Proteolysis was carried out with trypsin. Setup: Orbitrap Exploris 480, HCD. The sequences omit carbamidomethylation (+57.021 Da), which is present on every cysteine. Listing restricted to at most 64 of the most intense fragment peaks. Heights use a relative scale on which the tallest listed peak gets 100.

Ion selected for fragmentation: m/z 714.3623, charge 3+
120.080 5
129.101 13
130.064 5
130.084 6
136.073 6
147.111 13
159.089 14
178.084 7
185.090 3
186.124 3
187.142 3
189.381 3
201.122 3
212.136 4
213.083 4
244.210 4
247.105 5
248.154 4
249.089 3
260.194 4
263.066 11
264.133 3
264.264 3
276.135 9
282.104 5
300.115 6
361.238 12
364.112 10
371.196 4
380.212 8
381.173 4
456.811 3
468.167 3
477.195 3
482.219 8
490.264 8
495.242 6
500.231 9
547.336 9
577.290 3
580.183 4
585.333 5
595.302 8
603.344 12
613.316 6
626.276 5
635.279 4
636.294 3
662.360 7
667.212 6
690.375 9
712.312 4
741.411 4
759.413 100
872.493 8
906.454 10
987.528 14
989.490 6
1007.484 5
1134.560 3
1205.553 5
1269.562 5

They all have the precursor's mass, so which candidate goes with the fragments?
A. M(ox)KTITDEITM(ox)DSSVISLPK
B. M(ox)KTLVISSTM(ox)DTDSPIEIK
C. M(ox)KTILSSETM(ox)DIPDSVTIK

The answer is M(ox)KTILSSETM(ox)DIPDSVTIK, option C.

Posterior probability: 0.99
Ions assigned: 129.101 y1-18, 130.084 y1-17, 147.111 y1, 185.090 int. PD-28, 201.122 int. LS, 212.136 b2-64, 213.083 int. PD, 249.089 int. TM(ox), 260.194 y2, 263.066 int. M(ox)D, 276.135 b2, 282.104 int. PDS-18, 300.115 int. PDS, 361.238 y3, 364.112 int. TM(ox)D, 380.212 y7^2, 477.195 int. TM(ox)DI, 490.264 b4, 495.242 b9-18^2, 500.231 int. PDSVT, 547.336 y5, 585.333 b5-18, 603.344 b5, 613.316 int. PDSVTI, 626.276 b11-18^2, 635.279 b11^2, 662.360 y6, 690.375 b6, 741.411 y7-18, 759.413 y7, 872.493 y8, 906.454 b8, 987.528 y9, 989.490 b9-18, 1007.484 b9, 1134.560 y10, 1205.553 b11-64, 1269.562 b11